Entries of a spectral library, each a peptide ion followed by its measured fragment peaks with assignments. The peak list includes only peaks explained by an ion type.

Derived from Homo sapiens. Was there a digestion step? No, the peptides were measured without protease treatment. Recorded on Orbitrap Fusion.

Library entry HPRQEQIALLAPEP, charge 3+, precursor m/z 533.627
110.071[4] [imm. H]
116.071[34] [y_1]
227.103[13] [y_2-H2O]
388.694[6] [b_6^2+]
889.462[20] [b_7]
960.500[84] [b_8]
1073.593[100] [b_9]
1186.665[44] [b_10]
1257.705[30] [b_11]
Chance of being right: 99%

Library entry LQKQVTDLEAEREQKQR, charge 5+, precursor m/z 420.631
101.070[3] [imm. Q]
102.055[4] [imm. E]
173.128[7] [int(VT-CO)]
175.119[8] [y_1]
201.123[9] [int(VT)]
217.081[2] [int(TD)]
242.150[2] [b_2]
303.177[3] [y_2]
487.263[4] [y_7^2+]
514.269[4] [b_13^3+]
692.849[5] [y_11-NH3^2+]
751.879[3] [y_12^2+]
844.473[12] [y_6]
1044.554[99] [y_8]
1155.583[34] [y_9-H2O]
1173.598[100] [y_9]
1286.680[53] [y_10]
1401.709[46] [y_11]
Chance of being right: 99%

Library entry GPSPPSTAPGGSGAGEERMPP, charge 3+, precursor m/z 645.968
102.055[2] [imm. E]
116.070[6] [y_1]
127.086[4] [a_2]
155.081[7] [b_2]
187.071[2] [int(GE)]
212.103[2] [int(PGG)]
213.123[54] [y_2]
224.103[2] [b_3-H2O]
242.114[6] [b_3]
264.134[2] [int(PSP-H2O)]
282.144[2] [int(PSP)]
321.155[2] [b_4-H2O]
339.167[2] [b_4]
427.194[2] [int(PGGSGA)]
436.220[1] [b_5]
454.229[5] [int(PPSTA)]
472.213[2] [y_9^2+]
500.265[6] [y_4]
523.250[2] [b_6]
606.288[3] [b_7-H2O]
612.277[2] [y_5-NH3]
624.300[5] [b_7]
629.307[31] [y_5]
667.342[2] [a_8]
695.337[39] [b_8]
758.348[14] [y_6]
796.867[4] [b_18^2+]
797.368[10] [y_7-H2O]
815.372[100] [y_7]
847.893[4] [y_18^2+]
886.411[23] [y_8]
906.435[4] [b_11]
943.432[17] [y_9]
975.450[4] [b_12-H2O]
993.458[3] [b_12]
1032.475[6] [b_13-H2O]
1050.485[22] [b_13]
1144.498[8] [y_12]
1241.553[22] [y_13]
1482.662[38] [y_16-H2O]
1723.771[19] [b_19]
Chance of being right: 99%

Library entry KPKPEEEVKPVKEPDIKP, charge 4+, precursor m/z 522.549
116.070[92] [y_1]
226.155[37] [b_2]
285.167[14] [y_5^2+]
326.172[13] [int(PDI)]
354.249[10] [b_3]
357.251[7] [y_3]
419.717[8] [b_7^2+]
454.265[37] [y_4-H2O]
569.327[23] [y_5]
631.364[9] [b_11^2+]
751.417[37] [b_13-NH3^2+]
759.929[13] [b_13^2+]
838.432[21] [b_7]
856.962[10] [b_15-H2O^2+]
867.468[9] [y_15^2+]
907.524[33] [y_8-H2O]
914.002[15] [b_16-NH3^2+]
922.510[46] [b_16^2+]
937.492[40] [b_8]
1022.588[27] [y_9]
1044.084[30] [p^2+]
1065.589[13] [b_9]
1518.847[27] [b_13]
1618.864[100] [y_14-H2O]
1730.931[97] [b_15]
1972.113[47] [b_17]
Chance of being right: 99%